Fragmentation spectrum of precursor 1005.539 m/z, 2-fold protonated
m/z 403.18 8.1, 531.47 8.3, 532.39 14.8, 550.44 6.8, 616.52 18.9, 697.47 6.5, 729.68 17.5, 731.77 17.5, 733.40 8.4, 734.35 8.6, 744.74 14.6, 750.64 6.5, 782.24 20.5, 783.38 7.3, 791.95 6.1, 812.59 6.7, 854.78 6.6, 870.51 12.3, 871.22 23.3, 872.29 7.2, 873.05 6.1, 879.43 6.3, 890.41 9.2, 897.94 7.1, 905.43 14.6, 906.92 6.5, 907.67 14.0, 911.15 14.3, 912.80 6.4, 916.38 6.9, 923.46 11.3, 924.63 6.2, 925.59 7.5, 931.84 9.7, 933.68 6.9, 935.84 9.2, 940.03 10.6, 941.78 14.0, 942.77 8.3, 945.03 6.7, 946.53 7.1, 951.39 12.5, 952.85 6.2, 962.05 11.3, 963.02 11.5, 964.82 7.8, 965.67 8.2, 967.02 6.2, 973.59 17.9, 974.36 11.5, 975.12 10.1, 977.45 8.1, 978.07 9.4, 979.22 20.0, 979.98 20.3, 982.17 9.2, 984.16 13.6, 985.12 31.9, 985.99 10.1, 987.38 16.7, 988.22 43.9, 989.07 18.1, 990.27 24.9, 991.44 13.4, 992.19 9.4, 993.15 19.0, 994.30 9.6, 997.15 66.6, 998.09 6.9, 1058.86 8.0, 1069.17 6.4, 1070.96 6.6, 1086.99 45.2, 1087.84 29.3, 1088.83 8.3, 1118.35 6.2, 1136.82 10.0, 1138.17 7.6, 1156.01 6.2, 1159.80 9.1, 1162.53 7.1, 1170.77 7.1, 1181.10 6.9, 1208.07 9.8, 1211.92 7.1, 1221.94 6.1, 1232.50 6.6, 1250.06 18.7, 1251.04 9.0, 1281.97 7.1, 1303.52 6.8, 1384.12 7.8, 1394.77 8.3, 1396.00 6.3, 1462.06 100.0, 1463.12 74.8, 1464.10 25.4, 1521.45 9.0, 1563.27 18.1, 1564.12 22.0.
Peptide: QVGYTPDYPFLLQSILR
Estimated confidence: fairly confident
Mods: none
Calculated monoisotopic mass: 2009.0622 Da
Share of listed intensity explained: 33%
Cleavages seen: 7 of 16
Observed mass: 2009.063 Da
Fragment assignments:
531.47,b5-H2O
532.39,b5-NH3
616.52,y5
729.68,y6
731.77,y12^2
744.74,b7-NH3
782.24,y13^2
907.67,b8-NH3
941.78,y16^2
1086.99,y9
1087.84,y9+i
1250.06,y10
1251.04,y10+i
1281.97,b11
1394.77,b12
1462.06,y12
1463.12,y12+i
1563.27,y13

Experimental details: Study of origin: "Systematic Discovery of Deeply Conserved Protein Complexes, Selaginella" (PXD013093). Taxonomy: Selaginella moellendorffii. Digestion of the proteins employed trypsin. Instrument used: Orbitrap Fusion Lumos. Expect fragment mass errors of up to 0.5 m/z.